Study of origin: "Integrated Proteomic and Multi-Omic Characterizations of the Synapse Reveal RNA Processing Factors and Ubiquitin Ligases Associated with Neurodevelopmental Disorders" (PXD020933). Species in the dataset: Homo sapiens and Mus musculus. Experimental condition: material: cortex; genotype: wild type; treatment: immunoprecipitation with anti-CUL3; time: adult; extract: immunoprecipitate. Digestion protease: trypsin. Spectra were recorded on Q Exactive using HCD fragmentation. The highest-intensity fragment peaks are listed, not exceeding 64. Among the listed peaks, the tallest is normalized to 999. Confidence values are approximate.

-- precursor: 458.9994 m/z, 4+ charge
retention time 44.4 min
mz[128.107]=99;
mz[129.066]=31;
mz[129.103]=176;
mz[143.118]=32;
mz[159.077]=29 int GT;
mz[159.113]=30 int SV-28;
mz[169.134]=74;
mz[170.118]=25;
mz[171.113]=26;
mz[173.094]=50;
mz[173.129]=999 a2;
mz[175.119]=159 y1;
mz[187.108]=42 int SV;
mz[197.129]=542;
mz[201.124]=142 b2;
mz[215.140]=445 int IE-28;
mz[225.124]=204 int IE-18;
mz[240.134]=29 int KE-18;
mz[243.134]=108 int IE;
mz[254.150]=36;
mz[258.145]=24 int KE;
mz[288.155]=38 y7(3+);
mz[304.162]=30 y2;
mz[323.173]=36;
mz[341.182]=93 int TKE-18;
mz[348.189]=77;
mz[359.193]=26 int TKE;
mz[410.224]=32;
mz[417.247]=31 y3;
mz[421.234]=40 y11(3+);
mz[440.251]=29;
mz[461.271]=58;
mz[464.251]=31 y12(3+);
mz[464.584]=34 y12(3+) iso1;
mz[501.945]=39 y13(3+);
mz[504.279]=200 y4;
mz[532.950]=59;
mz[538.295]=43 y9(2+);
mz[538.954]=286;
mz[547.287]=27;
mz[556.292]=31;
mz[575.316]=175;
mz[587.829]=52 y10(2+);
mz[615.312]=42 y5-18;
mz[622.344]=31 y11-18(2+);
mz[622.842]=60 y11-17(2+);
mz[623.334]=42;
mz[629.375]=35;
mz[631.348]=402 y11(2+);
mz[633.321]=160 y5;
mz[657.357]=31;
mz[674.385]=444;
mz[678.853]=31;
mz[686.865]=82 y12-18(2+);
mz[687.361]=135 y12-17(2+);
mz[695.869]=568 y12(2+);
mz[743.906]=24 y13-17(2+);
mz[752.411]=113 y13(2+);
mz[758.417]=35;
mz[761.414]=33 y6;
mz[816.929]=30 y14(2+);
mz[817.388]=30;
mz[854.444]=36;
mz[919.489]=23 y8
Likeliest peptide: SIELESVRGTKESLER (secure, 99%)
Error: +2.5 ppm | Explained intensity: 64% | Backbone bonds with an ion: 14 of 15 | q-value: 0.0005 | Precursor neutral mass: 1831.968 Da | Order taken from the database: S1-I2